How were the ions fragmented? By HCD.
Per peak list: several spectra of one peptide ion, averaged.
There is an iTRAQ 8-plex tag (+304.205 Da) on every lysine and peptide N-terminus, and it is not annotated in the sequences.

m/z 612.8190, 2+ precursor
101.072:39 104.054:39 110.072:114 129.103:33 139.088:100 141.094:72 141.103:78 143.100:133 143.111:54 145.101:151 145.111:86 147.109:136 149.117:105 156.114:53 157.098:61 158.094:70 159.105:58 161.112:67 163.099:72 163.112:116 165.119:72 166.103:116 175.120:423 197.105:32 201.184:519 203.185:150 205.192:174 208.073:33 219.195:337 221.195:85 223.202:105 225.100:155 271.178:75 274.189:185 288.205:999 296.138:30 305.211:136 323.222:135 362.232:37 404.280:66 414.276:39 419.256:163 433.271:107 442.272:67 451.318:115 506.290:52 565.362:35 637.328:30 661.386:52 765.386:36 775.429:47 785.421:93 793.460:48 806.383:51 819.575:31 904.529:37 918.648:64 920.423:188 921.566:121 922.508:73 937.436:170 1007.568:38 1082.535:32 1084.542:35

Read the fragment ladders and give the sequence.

The neutral mass calculated from the precursor m/z 612.8190 and charge 2+ is 1223.623 Da.

y series, C-terminal residue first, counted from water plus a proton (19.018):
y1 175.120: +156.102 = R
y2 288.205: +113.085 = L/I
y(n) 806.383: +518.178 = unidentified residues
Intact peptide (MH+) less the final y ion: 418.25 = N with the terminal +304.21

Start at 1.007 (a proton) and follow the b series from the N-terminus:
b1 419.256: +418.249 = N with the terminal +304.21
b2 506.290: +87.034 = S
b3 637.328: +131.038 = M
b4 765.386: +128.058 = Q
b6 937.436: +172.050 = a gap that fits D + G (order open)
End of the b ladder to MH+ - H2O: 269.18 = a gap that fits L/I + R (order open)

What the steps support is NSMQ[gap 172.050]LR; they leave the rest open. L = Leu or Ile.

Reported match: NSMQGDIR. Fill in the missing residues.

172.050 Da is GD, whose residues add up to 172.048.
The peptide's calculated mass is 1223.624 Da.

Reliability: near certain
Peak annotations: 101.072 is Q immonium; 104.054 is M immonium; 158.094 is y1-NH3+; 175.120 is y1+; 271.178 is y2-NH3+; 288.205 is y2+; 305.211 is cleaved tag; 419.256 is b1+; 506.290 is b2+; 637.328 is b3+; 765.386 is b4+; 806.383 is y7+; 937.436 is b6+